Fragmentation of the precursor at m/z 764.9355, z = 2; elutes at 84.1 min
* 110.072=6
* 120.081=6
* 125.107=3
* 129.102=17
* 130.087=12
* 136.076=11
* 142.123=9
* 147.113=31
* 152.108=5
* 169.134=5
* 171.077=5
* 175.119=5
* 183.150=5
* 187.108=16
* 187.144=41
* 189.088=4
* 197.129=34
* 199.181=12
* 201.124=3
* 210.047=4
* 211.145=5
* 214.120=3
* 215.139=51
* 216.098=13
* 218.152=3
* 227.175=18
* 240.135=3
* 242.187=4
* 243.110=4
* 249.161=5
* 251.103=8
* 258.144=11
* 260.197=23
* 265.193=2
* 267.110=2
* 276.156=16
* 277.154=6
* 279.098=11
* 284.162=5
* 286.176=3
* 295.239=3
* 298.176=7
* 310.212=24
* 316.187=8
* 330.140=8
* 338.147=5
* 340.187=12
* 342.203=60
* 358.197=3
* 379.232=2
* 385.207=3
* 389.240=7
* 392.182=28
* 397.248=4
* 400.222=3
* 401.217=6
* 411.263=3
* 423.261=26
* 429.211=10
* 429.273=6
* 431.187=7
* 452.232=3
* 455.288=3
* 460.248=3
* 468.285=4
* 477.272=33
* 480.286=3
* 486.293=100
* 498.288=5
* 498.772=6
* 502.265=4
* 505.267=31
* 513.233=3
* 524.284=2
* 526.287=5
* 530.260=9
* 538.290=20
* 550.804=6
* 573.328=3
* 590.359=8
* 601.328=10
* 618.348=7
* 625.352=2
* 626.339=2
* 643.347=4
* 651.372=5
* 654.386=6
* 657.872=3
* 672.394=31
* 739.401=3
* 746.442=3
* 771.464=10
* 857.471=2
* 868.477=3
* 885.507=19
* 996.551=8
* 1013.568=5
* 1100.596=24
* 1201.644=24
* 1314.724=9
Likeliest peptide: LTLTSQNVK(cm)PLEK
Confidence in the match: likely
Fragment ions: [(147.113, "y1 +K"), (276.156, "y2 +E"), (389.240, "y3 +L"), (486.293, "y4 +P"), (672.394, "y5 +K(cm)"), (771.464, "y6 +V"), (885.507, "y7 +N"), (1013.568, "y8 +Q"), (1100.596, "y9 +S"), (550.804, "y9++"), (1201.644, "y10 +T"), (601.328, "y10++"), (1314.724, "y11 +L"), (657.872, "y11++"), (215.139, "b2 +LT"), (429.273, "b4 +LT"), (857.471, "b8"), (129.102, "y1-H2O"), (130.087, "y1-NH3"), (258.144, "y2-H2O"), (468.285, "y4-H2O"), (654.386, "y5-H2O"), (868.477, "y7-NH3"), (498.772, "y8-NH3++"), (197.129, "b2-H2O"), (310.212, "b3-H2O"), (411.263, "b4-H2O"), (498.288, "b5-H2O"), (187.144, "a2"), (171.077, "internal-TS-H2O"), (183.150, "internal-PL-CO"), (189.088, "internal-TS"), (211.145, "internal-PL"), (214.120, "internal-NV"), (216.098, "internal-SQ"), (243.110, "internal-QN"), (284.162, "internal-K(cm)P"), (286.176, "internal-VK(cm)"), (298.176, "internal-TLT-H2O"), (316.187, "internal-TLT"), (330.140, "internal-SQN"), (340.187, "internal-PLE"), (397.248, "internal-K(cm)PL"), (400.222, "internal-NVK(cm)"), (429.211, "internal-SQNV"), (431.187, "internal-TSQN"), (526.287, "internal-K(cm)PLE")]

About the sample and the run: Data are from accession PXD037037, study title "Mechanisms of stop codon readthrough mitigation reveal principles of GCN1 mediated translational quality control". Species in the dataset: Caenorhabditis elegans and Homo sapiens. Proteins were digested with trypsin. Acquisition details: instrument Q Exactive HF, fragmentation HCD.